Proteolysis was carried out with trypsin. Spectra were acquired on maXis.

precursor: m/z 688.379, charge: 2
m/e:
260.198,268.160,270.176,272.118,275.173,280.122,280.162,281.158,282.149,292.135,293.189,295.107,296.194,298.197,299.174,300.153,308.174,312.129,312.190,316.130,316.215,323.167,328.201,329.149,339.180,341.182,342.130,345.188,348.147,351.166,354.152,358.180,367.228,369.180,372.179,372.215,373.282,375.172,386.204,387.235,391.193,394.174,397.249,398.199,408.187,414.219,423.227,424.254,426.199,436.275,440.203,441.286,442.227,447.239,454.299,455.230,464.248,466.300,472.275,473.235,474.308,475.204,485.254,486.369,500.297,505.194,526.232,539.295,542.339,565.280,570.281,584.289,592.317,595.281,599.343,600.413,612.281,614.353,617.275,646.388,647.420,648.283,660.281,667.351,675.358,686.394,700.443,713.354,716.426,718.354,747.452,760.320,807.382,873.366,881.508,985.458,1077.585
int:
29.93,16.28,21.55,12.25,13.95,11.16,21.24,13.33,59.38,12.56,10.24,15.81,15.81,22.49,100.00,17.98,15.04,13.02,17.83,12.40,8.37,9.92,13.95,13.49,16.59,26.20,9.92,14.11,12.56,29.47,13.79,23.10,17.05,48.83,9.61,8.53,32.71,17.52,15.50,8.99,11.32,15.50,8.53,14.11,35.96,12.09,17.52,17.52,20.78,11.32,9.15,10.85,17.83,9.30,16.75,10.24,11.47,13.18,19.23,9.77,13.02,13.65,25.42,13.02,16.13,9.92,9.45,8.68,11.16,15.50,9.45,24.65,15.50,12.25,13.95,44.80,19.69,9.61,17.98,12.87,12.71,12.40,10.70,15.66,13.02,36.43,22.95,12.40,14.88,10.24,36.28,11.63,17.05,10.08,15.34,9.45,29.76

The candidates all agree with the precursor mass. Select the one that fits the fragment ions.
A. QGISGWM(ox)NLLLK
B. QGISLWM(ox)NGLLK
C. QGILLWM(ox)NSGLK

QGISGWM(ox)NLLLK, choice A. The number of matched b and y ions is 9 for A, 6 for B and 5 for C.

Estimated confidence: 0.99
Peak assignments: 260.198 y2, 282.149 b3-NH3, 299.174 b3, 369.180 b4-NH3, 373.282 y3, 375.172 int(M(ox)NL), 386.204 b4, 426.199 b5-NH3, 486.369 y4, 539.295 y9^2+, 600.413 y5, 612.281 b6-NH3, 747.452 y6, 873.366 b8-NH3, 985.458 b9-H2O, 1077.585 y9